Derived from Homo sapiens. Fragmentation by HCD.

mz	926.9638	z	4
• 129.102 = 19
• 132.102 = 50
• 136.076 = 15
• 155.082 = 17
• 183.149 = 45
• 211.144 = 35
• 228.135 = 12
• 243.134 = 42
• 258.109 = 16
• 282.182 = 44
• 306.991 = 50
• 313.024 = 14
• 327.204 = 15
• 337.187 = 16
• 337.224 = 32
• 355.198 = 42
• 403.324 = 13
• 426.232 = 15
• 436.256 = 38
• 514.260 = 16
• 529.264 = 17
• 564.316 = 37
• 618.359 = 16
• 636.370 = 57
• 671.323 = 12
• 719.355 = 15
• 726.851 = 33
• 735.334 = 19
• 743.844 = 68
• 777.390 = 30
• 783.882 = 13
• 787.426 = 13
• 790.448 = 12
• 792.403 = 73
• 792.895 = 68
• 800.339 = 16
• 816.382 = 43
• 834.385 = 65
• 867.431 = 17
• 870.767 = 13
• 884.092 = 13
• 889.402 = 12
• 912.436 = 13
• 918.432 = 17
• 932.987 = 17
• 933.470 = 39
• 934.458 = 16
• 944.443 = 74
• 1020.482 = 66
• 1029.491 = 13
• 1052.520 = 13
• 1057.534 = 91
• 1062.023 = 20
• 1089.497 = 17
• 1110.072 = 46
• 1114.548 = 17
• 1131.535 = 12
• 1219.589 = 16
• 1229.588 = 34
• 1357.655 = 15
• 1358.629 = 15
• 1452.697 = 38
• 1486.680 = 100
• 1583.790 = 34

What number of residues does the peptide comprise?
Residues: 35.

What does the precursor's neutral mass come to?
The m/z less the proton mass (1.00728), all multiplied by 4, is 3703.826 Da.

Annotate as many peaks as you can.
132.102 y1; 719.355 y6; 834.385 y7; 933.470 y8; 1020.482 y9; 1219.589 y11; 1583.790 y15; 792.403 y15(2+); 932.987 y18(2+); 514.260 b4; 816.382 b7; 944.443 b8; 1057.534 b9; 529.264 b9(2+); 1114.548 b10; 1229.588 b11; 1357.655 b12; 1486.680 b13; 743.844 b13(2+); 1110.072 b21(2+); 243.134 y2-H2O; 1131.535 y10-NH3; 783.882 y15-NH3(2+); 735.334 b13-NH3(2+); 912.436 b17-NH3(2+); 1052.520 b20-H2O(2+); 155.082 internal-PG; 183.149 internal-PL-CO; 211.144 internal-PL; 258.109 internal-QE; 282.182 internal-PLA; 355.198 internal-PLGS; 436.256 internal-PLAPG; 564.316 internal-PGPLAQ

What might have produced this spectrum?
1. RLEDSSQQLGDQEPLGSPLAPGPLAQSVDSNKEEL [near certain, 99%]

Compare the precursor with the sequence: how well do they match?
The expected m/z is 926.9617, making the error +2.3 ppm.